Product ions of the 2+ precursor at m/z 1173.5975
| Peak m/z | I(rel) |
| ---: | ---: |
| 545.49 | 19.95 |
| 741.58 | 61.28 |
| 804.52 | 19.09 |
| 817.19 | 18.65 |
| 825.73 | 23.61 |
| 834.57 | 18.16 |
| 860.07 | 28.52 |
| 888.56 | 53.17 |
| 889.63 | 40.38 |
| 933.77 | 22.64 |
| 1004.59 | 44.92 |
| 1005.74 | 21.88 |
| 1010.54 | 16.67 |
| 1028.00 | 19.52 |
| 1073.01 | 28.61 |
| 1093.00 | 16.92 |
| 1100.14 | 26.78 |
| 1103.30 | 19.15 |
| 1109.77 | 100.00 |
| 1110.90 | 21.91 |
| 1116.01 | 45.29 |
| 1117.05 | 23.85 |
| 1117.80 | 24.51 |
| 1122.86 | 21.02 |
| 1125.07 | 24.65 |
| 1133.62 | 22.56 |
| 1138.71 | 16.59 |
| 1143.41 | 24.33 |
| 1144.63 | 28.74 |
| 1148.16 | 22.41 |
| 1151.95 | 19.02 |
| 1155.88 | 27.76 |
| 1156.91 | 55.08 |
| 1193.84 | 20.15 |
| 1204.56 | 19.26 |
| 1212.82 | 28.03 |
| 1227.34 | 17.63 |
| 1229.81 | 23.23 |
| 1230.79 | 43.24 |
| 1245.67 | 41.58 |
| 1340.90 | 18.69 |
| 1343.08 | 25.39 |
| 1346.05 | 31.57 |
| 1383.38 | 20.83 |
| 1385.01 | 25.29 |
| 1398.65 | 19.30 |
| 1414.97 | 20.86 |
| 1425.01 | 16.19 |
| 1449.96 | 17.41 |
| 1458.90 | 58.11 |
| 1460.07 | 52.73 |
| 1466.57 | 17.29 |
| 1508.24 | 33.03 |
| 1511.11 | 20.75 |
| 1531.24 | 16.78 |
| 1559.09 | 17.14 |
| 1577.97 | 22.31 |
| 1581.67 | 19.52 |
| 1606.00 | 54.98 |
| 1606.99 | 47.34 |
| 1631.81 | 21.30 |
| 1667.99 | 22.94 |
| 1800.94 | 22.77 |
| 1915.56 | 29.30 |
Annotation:
545.49 y4
741.58 y6
804.52 b7
888.56 y7
933.77 b8
1004.59 b9
1005.74 b9 13C
1116.01 y9
1117.05 y9 13C
1117.80 b10
1212.82 y10-NH3
1229.81 y10
1343.08 y11
1346.05 b12
1458.90 b13
1460.07 b13 13C
1577.97 a14
1606.00 b14
1606.99 b14 13C
Putative peptide: DALEVFEEAINNIM(ox)PVLE(cam)VK, 0.30; else DALEVFEEAINNIM(ox)PVLEVK(cam), 0.10

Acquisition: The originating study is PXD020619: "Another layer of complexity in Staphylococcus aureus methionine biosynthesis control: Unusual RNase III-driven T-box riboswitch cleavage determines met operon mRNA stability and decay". In terms of species, the sample is from Staphylococcus aureus subsp. aureus str. Newman. Recorded for this sample: strain: Newman; material: cells; medium: chemically defined medium without methionine; treatment: methionine addition after methionine deprivation; dose: 10 mM methionine; time: 60 min after methionine addition; method: Orbitrap Elite, label-free. Cleaved with trypsin. Fragmentation was done with CID. Fragment masses are of low resolution, good to about 0.5 m/z.